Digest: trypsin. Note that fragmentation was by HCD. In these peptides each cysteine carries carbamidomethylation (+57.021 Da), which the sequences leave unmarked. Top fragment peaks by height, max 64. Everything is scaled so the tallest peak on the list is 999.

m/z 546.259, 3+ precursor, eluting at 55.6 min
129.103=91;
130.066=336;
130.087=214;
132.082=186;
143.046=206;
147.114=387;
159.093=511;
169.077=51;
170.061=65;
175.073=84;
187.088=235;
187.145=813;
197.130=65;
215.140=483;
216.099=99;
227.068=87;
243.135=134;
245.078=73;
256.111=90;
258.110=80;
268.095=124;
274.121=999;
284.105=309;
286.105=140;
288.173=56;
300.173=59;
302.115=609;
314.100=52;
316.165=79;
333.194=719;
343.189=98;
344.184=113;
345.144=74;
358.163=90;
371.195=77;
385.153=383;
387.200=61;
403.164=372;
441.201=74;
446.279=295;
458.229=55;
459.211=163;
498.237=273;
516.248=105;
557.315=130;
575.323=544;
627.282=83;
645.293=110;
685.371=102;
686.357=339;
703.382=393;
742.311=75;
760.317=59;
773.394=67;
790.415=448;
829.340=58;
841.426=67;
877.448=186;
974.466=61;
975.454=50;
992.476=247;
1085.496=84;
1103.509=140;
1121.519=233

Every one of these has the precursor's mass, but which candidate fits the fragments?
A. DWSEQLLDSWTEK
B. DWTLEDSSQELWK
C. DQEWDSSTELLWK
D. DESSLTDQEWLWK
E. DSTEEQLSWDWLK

Candidate B. Matched b and y fragment ions: 2 for A, 14 for B, 3 for C, 4 for D and 2 for E.

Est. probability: 99%
Matched peaks: 129.10: y1-H2O; 130.09: y1-NH3; 147.11: y1; 159.09: immonium W; 175.07: int(SS); 187.15: int(TL-CO); 197.13: int(TL-H2O); 215.14: int(TL); 216.10: int(SQ); 227.07: int(ED-H2O); 243.14: int(LE); 245.08: int(ED); 258.11: int(QE); 274.12: a2; 284.11: b2-H2O; 300.17: int(LW); 302.12: b2; 316.17: y2-NH3; 333.19: y2; 343.19: y5-H2O(2+); 344.18: int(TLE); 345.14: int(SQE); 358.16: int(LED); 371.20: int(QEL); 385.15: b3-H2O; 387.20: y6-NH3(2+); 403.16: b3; 446.28: y3; 458.23: int(SQEL); 459.21: int(TLED); 498.24: b4-H2O; 516.25: b4; 557.32: y4-H2O; 575.32: y4; 627.28: b5-H2O; 645.29: b5; 685.37: y5-H2O; 686.36: y5-NH3; 703.38: y5; 742.31: b6-H2O; 760.32: b6; 773.39: y6-NH3; 790.42: y6; 829.34: b7-H2O; 877.45: y7; 974.47: y8-H2O; 975.45: y8-NH3; 992.48: y8; 1103.51: y9-H2O; 1121.52: y9